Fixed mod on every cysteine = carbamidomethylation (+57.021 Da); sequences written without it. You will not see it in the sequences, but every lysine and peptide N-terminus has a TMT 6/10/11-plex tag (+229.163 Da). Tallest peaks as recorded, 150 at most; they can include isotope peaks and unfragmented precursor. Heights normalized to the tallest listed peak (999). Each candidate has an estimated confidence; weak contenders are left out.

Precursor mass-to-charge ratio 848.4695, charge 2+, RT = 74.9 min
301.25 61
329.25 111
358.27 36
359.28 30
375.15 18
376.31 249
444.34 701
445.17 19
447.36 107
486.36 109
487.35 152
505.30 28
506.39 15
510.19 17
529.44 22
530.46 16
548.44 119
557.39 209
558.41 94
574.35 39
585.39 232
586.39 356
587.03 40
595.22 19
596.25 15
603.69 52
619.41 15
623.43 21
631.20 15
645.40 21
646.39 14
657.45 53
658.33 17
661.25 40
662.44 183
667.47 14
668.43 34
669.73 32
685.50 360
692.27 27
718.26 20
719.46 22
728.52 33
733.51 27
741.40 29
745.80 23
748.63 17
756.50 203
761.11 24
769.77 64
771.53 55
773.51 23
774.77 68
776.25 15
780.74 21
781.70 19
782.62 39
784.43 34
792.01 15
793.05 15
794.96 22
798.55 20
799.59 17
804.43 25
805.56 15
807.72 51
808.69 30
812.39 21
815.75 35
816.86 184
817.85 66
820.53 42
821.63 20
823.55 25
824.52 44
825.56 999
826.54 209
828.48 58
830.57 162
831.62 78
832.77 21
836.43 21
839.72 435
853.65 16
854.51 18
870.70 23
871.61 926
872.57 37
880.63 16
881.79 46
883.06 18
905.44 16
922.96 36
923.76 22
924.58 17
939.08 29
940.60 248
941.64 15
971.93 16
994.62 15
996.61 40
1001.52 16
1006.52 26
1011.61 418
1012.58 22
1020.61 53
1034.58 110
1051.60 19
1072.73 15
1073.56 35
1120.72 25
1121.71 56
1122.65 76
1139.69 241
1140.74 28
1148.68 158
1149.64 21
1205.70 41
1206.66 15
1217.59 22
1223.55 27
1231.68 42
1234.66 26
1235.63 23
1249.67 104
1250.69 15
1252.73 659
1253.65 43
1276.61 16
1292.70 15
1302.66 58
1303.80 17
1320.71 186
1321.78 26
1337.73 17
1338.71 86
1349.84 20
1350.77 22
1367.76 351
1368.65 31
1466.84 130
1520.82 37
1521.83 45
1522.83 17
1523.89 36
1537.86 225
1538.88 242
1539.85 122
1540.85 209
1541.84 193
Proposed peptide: VDLQADYNTAK
Chance of being right: 99%
PTMs: only the fixed ones | Formula: C69[13C]8H124N16[15N]2O24 | Theoretical neutral mass: 1694.9245 Da | Precursor mass error: -0.0 ppm | Intensity explained: 62% | Protein: Inhibitor of nuclear factor kappa-B kinase subunit epsilon (IKBKE, Q14164) | Taxon: Homo sapiens | Neutral mass: 1694.924 Da
Explained peaks: a1 at 301.25, b1 at 329.25, y1 at 376.31, b2 at 444.34, b2 13C at 445.17, y2 at 447.36, a3 at 529.44, y3 at 548.44, b3 at 557.39, b3 13C at 558.41, y4-NH3 at 645.40, a4 at 657.45, y4 at 662.44, b4-NH3 at 668.43, b4 at 685.50, a5 at 728.52, b5 at 756.50, y5 at 825.56, y5 13C at 826.54, precursor-H2O^2 at 839.72, b6 at 871.61, b6 13C at 872.57, y6 at 940.60, y6 13C at 941.64, y7 at 1011.61, y7 13C at 1012.58, b7 at 1034.58, y8-H2O at 1121.71, y8-NH3 at 1122.65, y8 at 1139.69, y8 13C at 1140.74, b8 at 1148.68, b8 13C at 1149.64, b9-H2O at 1231.68, y9-H2O at 1234.66, b9 at 1249.67, b9 13C at 1250.69, y9 at 1252.73, y9 13C at 1253.65, b10-H2O at 1302.66, b10 at 1320.71, b10 13C at 1321.78, y10-NH3 at 1350.77, y10 at 1367.76, y10 13C at 1368.65

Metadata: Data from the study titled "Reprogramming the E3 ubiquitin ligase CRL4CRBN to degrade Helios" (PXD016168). The sample originates from Homo sapiens. Proteolytic enzyme: trypsin. Instrument: Orbitrap Fusion Lumos (fragmentation by CID). Fragment m/z values are accurate only to about 0.5.